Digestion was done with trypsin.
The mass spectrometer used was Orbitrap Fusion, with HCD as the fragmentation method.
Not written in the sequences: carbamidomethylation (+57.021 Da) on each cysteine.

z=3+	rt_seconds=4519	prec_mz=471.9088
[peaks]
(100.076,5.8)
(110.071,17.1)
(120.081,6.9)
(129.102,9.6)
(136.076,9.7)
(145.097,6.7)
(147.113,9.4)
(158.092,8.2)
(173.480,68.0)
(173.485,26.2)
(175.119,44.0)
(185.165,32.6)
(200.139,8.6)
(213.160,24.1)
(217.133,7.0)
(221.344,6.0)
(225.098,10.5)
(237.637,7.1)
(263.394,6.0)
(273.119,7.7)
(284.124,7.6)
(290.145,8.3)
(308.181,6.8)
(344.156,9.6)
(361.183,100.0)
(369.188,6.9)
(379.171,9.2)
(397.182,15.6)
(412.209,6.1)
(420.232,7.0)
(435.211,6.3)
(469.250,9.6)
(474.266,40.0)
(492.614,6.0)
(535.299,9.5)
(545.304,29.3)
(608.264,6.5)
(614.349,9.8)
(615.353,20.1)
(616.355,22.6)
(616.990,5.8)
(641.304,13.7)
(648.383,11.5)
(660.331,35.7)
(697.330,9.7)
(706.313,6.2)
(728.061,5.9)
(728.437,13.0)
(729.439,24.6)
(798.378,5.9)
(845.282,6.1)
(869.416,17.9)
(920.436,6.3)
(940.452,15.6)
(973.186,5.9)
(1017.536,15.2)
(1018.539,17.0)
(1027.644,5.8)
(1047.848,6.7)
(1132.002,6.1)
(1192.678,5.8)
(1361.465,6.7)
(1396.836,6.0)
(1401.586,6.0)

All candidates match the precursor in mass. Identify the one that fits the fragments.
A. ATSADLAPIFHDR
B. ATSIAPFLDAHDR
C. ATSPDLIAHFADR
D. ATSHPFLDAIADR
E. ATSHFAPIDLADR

D (ATSHPFLDAIADR). The number of matched b and y ions is 2 for A, 2 for B, 3 for C, 13 for D and 8 for E.

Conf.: 99%
Labelled peaks:
* 110.071 = imm H
* 120.081 = imm F
* 145.097 = a(2)
* 158.092 = y(1)-NH3
* 175.119 = y(1)
* 225.098 = int. SH
* 237.637 = y(4)^2
* 273.119 = y(2)-NH3
* 290.145 = y(2)
* 344.156 = y(3)-NH3
* 361.183 = y(3)
* 369.188 = a(4)
* 379.171 = b(4)-H2O
* 397.182 = b(4)
* 435.211 = b(8)^2
* 474.266 = y(4)
* 545.304 = y(5)
* 641.304 = b(6)
* 660.331 = y(6)
* 869.416 = b(8)
* 940.452 = b(9)
* 1017.536 = y(9)
* 1018.539 = y(9) 13C